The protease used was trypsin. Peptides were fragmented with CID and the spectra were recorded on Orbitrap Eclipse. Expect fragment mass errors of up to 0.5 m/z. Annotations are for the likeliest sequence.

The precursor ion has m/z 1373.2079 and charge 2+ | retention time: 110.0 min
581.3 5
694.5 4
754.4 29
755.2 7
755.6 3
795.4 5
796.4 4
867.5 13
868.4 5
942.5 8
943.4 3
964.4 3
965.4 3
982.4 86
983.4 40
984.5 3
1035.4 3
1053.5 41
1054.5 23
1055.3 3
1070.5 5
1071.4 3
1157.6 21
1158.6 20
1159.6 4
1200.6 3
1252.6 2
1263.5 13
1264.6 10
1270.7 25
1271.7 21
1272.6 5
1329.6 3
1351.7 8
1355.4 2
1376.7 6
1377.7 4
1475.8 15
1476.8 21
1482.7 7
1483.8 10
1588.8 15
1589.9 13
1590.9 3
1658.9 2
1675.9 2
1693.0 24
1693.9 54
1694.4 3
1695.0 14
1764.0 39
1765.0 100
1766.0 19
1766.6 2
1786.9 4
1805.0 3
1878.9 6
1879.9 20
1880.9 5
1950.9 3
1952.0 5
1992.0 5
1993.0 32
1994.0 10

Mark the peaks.
581.3 (y5); 694.5 (y6); 795.4 (y7); 942.5 (y8); 1070.5 (y9); 1157.6 (y10); 1270.7 (y11); 1482.7 (y13); 1693.0 (y15); 1764.0 (y16); 1878.9 (y17); 1992.0 (y18); 754.4 (b4); 867.5 (b5); 982.4 (b6); 1053.5 (b7); 1263.5 (b9); 1376.7 (b10); 1475.8 (b11); 1588.8 (b12); 1675.9 (b13); 1950.9 (b15); 1252.6 (y11-H2O); 1351.7 (y12-H2O); 964.4 (b6-H2O); 1035.4 (b7-H2O); 1786.9 (b14-NH3); 755.2 (b4 iso1); 868.4 (b5 iso1); 943.4 (y8 iso1); 983.4 (b6 iso1); 1054.5 (b7 iso1); 1071.4 (y9 iso1); 1264.6 (b9 iso1); 1271.7 (y11 iso1); 1377.7 (b10 iso1); 1589.9 (b12 iso1)

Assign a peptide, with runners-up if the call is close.
[TMTpro]-SC[Carbamidomethyl]SDIDAPLLVISQFTLYGDAR (0.99)

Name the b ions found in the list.
b4, b5, b6, b7, b9, b10, b11, b12, b13 and b15.

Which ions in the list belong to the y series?
y5, y6, y7, y8, y9, y10, y11, y13, y15, y16, y17 and y18.

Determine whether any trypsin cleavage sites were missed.
None present.